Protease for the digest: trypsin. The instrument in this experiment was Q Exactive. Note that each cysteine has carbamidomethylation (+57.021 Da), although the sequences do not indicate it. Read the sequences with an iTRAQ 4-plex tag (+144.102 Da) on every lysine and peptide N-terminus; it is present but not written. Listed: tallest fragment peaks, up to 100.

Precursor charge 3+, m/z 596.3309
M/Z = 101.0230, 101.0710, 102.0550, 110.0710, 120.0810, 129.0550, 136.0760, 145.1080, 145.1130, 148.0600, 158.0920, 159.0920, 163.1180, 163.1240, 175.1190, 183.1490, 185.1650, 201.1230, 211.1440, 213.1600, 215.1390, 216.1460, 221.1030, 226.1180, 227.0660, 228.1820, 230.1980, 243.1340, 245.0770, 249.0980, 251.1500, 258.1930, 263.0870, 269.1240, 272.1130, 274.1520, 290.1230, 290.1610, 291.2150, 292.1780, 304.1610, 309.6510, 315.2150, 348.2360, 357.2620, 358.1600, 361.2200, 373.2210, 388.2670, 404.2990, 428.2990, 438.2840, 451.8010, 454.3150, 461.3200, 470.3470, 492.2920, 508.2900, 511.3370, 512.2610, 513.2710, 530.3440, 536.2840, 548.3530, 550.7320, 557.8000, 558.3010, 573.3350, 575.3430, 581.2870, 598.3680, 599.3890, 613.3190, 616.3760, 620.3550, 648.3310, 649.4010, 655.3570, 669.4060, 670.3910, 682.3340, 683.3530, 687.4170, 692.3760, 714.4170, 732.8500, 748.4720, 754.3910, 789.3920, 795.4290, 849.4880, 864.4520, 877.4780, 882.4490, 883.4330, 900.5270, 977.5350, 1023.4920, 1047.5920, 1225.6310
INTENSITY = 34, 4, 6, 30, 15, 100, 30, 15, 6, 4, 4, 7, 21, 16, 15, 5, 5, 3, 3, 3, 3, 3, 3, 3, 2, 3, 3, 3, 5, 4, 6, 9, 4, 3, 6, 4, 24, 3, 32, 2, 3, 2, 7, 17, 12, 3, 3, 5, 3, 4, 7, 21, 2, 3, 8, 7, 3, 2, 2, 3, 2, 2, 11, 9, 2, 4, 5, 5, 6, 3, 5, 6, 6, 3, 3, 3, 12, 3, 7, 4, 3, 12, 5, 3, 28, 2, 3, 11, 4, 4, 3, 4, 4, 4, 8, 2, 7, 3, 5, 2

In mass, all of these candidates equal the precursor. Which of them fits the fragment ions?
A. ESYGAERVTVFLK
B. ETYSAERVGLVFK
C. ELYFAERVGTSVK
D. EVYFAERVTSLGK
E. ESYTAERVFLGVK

D (EVYFAERVTSLGK).

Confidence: 0.90
Explained peaks: {"291.22": "y1", "136.08": "immonium Y", "348.24": "y2", "120.08": "immonium F", "145.11": "whole tag", "649.40": "y5", "683.35": "b4", "536.28": "b3", "754.39": "b5", "548.35": "y4", "461.32": "y3", "883.43": "b6", "102.06": "immonium E", "373.22": "b2", "274.15": "b1", "748.47": "y6", "655.36": "a4", "508.29": "a3", "530.34": "y4-H2O"}